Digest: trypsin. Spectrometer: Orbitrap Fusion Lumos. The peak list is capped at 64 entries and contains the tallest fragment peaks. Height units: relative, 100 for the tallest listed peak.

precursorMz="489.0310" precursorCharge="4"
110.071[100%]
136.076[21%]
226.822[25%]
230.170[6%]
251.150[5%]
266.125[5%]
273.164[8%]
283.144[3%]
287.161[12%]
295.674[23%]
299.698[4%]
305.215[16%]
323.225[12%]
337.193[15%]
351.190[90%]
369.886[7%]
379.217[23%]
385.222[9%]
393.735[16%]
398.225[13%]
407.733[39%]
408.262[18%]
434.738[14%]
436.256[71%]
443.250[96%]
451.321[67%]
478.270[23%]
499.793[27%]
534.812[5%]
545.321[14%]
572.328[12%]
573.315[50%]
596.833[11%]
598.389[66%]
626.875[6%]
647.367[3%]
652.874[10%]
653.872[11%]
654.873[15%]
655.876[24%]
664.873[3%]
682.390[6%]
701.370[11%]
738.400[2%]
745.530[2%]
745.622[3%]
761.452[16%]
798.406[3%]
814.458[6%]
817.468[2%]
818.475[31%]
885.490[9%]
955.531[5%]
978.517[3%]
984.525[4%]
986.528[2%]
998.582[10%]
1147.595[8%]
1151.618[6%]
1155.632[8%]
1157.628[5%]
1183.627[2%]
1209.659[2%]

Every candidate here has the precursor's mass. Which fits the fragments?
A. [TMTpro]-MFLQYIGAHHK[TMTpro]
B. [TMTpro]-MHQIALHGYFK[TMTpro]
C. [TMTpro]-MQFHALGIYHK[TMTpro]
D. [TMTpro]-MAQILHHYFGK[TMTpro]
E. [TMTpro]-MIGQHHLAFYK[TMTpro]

B, namely [TMTpro]-MHQIALHGYFK[TMTpro].

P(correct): 0.99
Peaks accounted for:
H immonium	110.07
Y immonium	136.08
int LH	251.15
int HQ	266.13
b2++	287.16
y2++	299.70
whole tag	305.22
b3++	351.19
b7+++	379.22
b8+++	398.23
b4++	407.73
a1	408.26
b5-NH3++	434.74
b1	436.26
b5++	443.25
y1	451.32
y5++	478.27
b6++	499.79
y6++	534.81
a2	545.32
b2	573.32
b8++	596.83
y2	598.39
y8++	626.88
y9-NH3++	682.39
b3	701.37
y3	761.45
b4	814.46
y4	818.48
b5	885.49
y5	955.53
b6	998.58